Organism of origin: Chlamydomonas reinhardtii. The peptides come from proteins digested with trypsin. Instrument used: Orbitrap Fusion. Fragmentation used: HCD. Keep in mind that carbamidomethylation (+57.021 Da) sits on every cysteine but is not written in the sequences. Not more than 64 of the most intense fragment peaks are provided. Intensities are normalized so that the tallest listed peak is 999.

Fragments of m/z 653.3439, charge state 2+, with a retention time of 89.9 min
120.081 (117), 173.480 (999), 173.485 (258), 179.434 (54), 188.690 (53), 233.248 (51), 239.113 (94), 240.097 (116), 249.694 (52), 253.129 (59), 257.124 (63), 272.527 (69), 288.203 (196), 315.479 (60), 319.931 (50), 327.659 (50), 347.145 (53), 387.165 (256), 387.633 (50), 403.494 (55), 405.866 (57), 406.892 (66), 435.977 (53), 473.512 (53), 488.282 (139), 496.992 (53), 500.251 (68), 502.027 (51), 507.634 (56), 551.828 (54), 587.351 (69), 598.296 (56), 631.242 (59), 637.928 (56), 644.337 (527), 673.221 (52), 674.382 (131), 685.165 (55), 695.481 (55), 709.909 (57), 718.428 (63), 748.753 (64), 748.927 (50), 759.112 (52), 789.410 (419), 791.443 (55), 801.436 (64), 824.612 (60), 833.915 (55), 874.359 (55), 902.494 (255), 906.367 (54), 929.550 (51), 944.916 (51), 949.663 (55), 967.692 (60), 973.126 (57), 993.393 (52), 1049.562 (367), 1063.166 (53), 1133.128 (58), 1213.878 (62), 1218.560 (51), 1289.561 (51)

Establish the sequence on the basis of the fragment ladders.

The precursor has m/z 653.3439 and charge 2+, which gives a neutral mass of 1304.673 Da.

The y series is read from the C-terminus and starts from water plus a proton (19.018):
y2 288.203: +269.185 = a mass that would fit L/I + R
y4 488.282: +200.079 = a mass that would fit A + E
y5 587.351: +99.069 = V
y6 674.382: +87.031 = S
y7 789.410: +115.028 = D
y8 902.494: +113.084 = L/I
y9 1049.562: +147.068 = F
Delta (MH+ - last y): 256.12 = perhaps Q + Q

These singly charged ions give only part of the sequence: <gap 256.12>FLDSV<gap 200.079><gap 269.185>. Each L may be isoleucine.

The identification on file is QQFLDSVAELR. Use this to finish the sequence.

QQ accounts for the 256.12 gap (calc. 256.117).
AE accounts for the 200.079 gap (calc. 200.080).
LR accounts for the 269.185 gap (calc. 269.185).
Peptide mass: 1304.672 Da (calculated).

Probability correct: 99%
Peak labels: 120.081 is imm F; 239.113 is b2-H2O; 240.097 is b2-NH3; 257.124 is b2; 288.203 is y2; 387.165 is b3-NH3; 488.282 is y4; 500.251 is b4-NH3; 587.351 is y5; 644.337 is prec-H2O++; 674.382 is y6; 789.410 is y7; 902.494 is y8; 1049.562 is y9